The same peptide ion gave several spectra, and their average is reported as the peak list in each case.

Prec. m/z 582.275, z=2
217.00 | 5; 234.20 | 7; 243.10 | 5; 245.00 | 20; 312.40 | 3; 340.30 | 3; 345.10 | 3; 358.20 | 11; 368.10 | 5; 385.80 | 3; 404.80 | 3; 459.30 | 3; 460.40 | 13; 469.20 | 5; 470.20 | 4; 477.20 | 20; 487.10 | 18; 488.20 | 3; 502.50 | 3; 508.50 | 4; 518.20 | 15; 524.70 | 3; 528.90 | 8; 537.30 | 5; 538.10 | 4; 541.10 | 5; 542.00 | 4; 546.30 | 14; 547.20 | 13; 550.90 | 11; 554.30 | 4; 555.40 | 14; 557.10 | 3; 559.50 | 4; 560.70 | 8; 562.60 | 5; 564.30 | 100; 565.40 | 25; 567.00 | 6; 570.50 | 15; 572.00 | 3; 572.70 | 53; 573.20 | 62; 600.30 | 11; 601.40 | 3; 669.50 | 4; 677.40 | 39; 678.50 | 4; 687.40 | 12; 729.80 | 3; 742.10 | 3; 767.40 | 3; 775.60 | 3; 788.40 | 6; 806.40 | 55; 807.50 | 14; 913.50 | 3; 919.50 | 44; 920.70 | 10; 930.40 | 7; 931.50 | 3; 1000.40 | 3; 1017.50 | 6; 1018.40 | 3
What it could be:
* DEIELSNESK, secure, 99%
Modifications: none | Share of listed intensity explained: 67% | Taxon: Schizosaccharomyces pombe
What each peak is:
y5 564.30
p-H2O(2+) 573.20
y7 806.40
y8 919.50
y6 677.40
y5 13C 565.40
b2 245.00
y4 477.20
b4 487.10
y7 13C 807.50
y5-H2O 546.30
y8(2+) 460.40
b6 687.40
b3 358.20
b5 600.30
b8 930.40
y2 234.20
y7-H2O 788.40
b9 1017.50
b4-H2O 469.20
y6 13C 678.50
b4 13C 488.20
b9-NH3 1000.40
b8 13C 931.50
b9 13C 1018.40
b3-H2O 340.30
b5 13C 601.40
y3-H2O 345.10

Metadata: The sample was obtained from Schizosaccharomyces pombe. Fragmentation was carried out by CID. Fragment m/z values are accurate only to about 0.5.